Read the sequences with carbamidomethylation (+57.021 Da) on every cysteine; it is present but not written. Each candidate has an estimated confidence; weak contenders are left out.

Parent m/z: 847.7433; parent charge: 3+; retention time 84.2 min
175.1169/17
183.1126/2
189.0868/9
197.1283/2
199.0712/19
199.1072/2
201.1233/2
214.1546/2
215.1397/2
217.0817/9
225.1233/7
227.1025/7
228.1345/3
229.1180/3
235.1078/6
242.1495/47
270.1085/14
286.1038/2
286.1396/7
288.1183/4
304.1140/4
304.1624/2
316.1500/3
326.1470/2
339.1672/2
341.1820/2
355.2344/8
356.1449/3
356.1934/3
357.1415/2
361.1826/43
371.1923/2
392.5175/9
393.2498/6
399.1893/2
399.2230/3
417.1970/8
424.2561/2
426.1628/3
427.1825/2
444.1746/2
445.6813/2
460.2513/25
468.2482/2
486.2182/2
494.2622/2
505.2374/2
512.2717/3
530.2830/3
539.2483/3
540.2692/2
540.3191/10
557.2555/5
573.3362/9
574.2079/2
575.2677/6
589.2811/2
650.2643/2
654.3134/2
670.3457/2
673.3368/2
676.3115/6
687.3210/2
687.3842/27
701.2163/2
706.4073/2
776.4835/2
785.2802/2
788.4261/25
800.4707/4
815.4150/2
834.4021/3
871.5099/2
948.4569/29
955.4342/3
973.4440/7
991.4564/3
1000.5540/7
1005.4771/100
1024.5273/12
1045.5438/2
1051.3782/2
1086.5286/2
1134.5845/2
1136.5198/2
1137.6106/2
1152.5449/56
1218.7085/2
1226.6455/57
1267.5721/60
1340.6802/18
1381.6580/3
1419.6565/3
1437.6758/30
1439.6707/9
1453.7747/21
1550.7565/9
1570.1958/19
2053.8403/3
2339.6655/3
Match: DTASSLTSDLLGLDFGCTNLVGER - 99%
Mods: only the fixed ones | Monoisotopic mass: 2540.2064 Da | Mass error: +0.6 ppm | Bonds covered: 17 of 23
Identified fragments: 1005.4771 -> y9; 1267.5721 -> y11; 1152.5449 -> y10; 361.1826 -> y3; 1437.6758 -> y13; 948.4569 -> y8; 687.3842 -> y6; 788.4261 -> y7; 460.2513 -> y4; 199.0712 -> b2-18; 175.1169 -> y1; 270.1085 -> b3-18; 189.0868 -> a2; 1550.7565 -> y14; 217.0817 -> b2; 573.3362 -> y5; 417.1970 -> internal LTSD; 973.4440 -> b10-18; 286.1396 -> internal GLD; 575.2677 -> b6; 676.3115 -> b7; 557.2555 -> b6-18; 304.1140 -> internal TSD; 288.1183 -> b3; 316.1500 -> internal SDL; 399.2230 -> internal DLLG; 991.4564 -> b10; 1419.6565 -> y13-18; 228.1345 -> internal NL; 229.1180 -> internal DL; 444.1746 -> b5-18; 1086.5286 -> b11-18; 304.1624 -> y2; 197.1283 -> internal LT-18; 183.1126 -> internal SL-18; 670.3457 -> y6-17; 201.1233 -> internal SL; 286.1038 -> internal TSD-18; 215.1397 -> internal LT; 357.1415 -> b4-18
Looks chimeric with: IQLNPEEALFFFVK, 2+, precursor 847.96. Ions: 242.1495 -> b2; 355.2344 -> b3; 393.2498 -> y3; 540.3191 -> y4; 800.4707 -> y6; 871.5099 -> y7; 1000.5540 -> y8; 1226.6455 -> y10; 1340.6802 -> y11; 1453.7747 -> y12

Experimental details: Sample organism: Schistosoma mansoni. Sample conditions: material: esophageal fragment; time: adult, 45 days after mouse infection. Cleavage enzyme: trypsin.